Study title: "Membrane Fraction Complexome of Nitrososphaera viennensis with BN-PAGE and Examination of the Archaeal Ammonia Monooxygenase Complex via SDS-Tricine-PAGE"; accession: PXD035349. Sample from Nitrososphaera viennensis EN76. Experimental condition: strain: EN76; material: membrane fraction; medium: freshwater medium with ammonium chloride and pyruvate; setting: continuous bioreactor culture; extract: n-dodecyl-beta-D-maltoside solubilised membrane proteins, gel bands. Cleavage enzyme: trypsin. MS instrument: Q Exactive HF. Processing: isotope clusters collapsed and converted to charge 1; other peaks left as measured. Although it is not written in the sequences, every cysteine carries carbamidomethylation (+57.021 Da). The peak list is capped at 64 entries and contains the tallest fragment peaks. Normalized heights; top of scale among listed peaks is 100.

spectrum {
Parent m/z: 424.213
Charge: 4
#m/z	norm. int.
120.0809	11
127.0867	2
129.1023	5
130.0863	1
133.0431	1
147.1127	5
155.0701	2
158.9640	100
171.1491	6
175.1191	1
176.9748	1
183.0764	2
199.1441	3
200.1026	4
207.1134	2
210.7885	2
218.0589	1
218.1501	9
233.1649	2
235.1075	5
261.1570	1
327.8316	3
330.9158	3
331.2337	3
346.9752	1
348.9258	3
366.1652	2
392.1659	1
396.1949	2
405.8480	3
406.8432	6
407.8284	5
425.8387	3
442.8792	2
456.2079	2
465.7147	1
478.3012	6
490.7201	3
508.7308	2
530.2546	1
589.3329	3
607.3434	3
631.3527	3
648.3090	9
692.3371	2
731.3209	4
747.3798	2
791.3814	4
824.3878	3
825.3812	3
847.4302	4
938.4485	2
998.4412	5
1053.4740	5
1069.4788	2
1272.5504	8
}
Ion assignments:
  120.0809 imm(F)
  218.1501 y2
  478.3012 y4
  998.4412 b10-H2O
  147.1127 y1
  129.1023 y1-H2O
  731.3209 b7
  200.1026 b2
  607.3434 y5
  589.3329 y5-H2O
  331.2337 y3
  1069.4788 b11-H2O
  456.2079 b9-H2O++
  508.7308 b10++
  366.1652 b7++
  183.0764 b2-NH3
  130.0863 y1-NH3
Best candidate: AQAGHHEPTSAEFIAK
Assignment confidence: almost certain
PTMs: none; Elemental formula: C74H112N22O24; Calculated monoisotopic mass: 1692.8220 Da; Matched intensity: 25%; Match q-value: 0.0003; Order taken from the database: A1-Q2, A3-E7, P8-S10